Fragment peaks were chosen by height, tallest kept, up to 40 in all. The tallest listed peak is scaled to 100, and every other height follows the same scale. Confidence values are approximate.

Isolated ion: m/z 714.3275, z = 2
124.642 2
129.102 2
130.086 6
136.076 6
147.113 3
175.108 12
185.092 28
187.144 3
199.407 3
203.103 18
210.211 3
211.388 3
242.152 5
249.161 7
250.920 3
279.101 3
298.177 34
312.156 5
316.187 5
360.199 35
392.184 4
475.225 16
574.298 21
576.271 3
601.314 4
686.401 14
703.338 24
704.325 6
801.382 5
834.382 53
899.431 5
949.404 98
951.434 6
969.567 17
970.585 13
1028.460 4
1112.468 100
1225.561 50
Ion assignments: 136.076 -> imm(Y); 175.108 -> a2; 185.092 -> b2-H2O; 203.103 -> b2; 298.177 -> b3-H2O; 316.187 -> b3; 360.199 -> y4; 392.184 -> internal LYD; 475.225 -> y5; 574.298 -> y6; 576.271 -> b5-H2O; 703.338 -> y7; 834.382 -> y8; 949.404 -> y9; 1112.468 -> y10; 1225.561 -> y11
Plausible peptides:
- TTLYDMEVDAGGR 99%
Mods: none
Chemical formula: C59H94N16O23S
Theoretical neutral mass: 1426.6398 Da
Matched intensity: 81%
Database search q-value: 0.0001
Measured neutral mass: 1426.640 Da

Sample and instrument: Organisms in this study: Spodoptera frugiperda and Trichoplusia ni. Experimental condition: strain: High Five; material: cells; extract: tryptic peptides, high pH reversed-phase prefractionated; method: MaxQuant Andromeda peak list, HCD FTMS. The digestion used trypsin. The peak lists were processed by MaxQuant, which moves fragments of known charge to their 1+ m/z.